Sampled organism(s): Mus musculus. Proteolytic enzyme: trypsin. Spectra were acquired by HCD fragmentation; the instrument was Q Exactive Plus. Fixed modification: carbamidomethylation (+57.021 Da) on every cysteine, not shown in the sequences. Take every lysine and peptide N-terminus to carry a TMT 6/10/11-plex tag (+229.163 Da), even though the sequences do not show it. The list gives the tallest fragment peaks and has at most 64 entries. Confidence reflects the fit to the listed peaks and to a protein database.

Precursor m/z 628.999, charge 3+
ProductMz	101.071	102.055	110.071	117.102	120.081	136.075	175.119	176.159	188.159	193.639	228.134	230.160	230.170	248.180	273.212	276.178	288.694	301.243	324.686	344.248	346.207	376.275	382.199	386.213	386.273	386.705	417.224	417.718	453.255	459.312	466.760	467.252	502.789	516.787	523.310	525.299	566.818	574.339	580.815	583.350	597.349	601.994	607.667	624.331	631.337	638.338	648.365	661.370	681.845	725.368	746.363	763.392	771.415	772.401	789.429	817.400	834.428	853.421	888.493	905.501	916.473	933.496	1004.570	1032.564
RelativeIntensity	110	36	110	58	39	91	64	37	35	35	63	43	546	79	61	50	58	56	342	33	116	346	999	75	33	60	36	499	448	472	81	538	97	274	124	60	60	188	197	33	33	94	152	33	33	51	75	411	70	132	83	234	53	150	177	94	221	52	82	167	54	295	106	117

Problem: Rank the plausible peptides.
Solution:
* RFDDAVVQSDM(+15.99)K (prob. 99%)

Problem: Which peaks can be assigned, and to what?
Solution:
immonium Q: 101.071
immonium F: 120.081
b1++: 193.639
internal-VQ: 228.134
whole tag: 230.170
b3++: 324.686
y1: 376.275
b4++: 382.199
b1: 386.273
b5++: 417.718
y2-CH4SO: 459.312
b6++: 467.252
b7++: 516.787
y2: 523.310
y3-CH4SO: 574.339
b8++: 580.815
prec-CH4SO+++: 607.667
b9++: 624.331
b3-NH3: 631.337
y3: 638.338
b3: 648.365
y4-CH4SO: 661.370
b10++: 681.845
y4: 725.368
b4-NH3: 746.363
b4: 763.392
y5-CH4SO: 789.429
b5-NH3: 817.400
b5: 834.428
y5: 853.421
y6-CH4SO: 888.493
a6: 905.501
b6-NH3: 916.473
b6: 933.496
a7: 1004.570
b7: 1032.564

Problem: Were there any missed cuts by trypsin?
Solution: Yes: after R1 (1 in all).

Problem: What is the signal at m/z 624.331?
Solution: Ion b9++ is the peak at m/z 624.331: the first 9 residues (RFDDAVVQS), charge 2+.